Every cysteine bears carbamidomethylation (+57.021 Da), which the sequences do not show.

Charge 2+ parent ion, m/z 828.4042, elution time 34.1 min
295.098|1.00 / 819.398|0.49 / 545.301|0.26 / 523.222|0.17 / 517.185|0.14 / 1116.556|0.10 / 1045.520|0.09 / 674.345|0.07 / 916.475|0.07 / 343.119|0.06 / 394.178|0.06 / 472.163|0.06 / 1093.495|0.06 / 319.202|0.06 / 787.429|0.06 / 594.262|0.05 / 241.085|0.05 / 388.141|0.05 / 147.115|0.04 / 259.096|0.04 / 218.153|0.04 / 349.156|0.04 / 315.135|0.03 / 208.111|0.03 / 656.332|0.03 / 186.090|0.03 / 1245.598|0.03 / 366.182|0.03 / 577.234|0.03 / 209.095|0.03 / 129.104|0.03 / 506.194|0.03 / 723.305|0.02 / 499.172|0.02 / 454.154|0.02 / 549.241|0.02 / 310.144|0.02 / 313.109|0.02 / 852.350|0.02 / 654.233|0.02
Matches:
1) QPANEAEEIEPETAK: 0.99
Elemental formula: C69H110N18O29 | Theoretical neutral mass: 1654.7686 Da | Backbone bonds with an ion: 10 of 14 | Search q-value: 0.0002
Annotation:
  129.10 y_1-H2O
  147.12 y_1
  186.09 AN internal
  208.11 b_2-H2O
  209.10 b_2-NH3
  218.15 y_2
  241.09 EE-H2O internal
  259.10 EE internal
  315.14 ANE internal
  319.20 y_3
  394.18 b_4-NH3
  523.22 b_5-NH3
  545.30 y_5
  594.26 b_6-NH3
  656.33 y_6-H2O
  674.35 y_6
  723.31 b_7-NH3
  787.43 y_7
  819.40 precursor-H2O²⁺
  852.35 b_8-NH3
  916.48 y_8
  1045.52 y_9
  1093.50 b_10-H2O
  1116.56 y_10
  1245.60 y_11

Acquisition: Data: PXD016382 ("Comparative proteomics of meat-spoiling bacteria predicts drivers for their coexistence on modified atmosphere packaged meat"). Protease: trypsin. The instrument was Q Exactive HF-X, and the fragmentation method was HCD.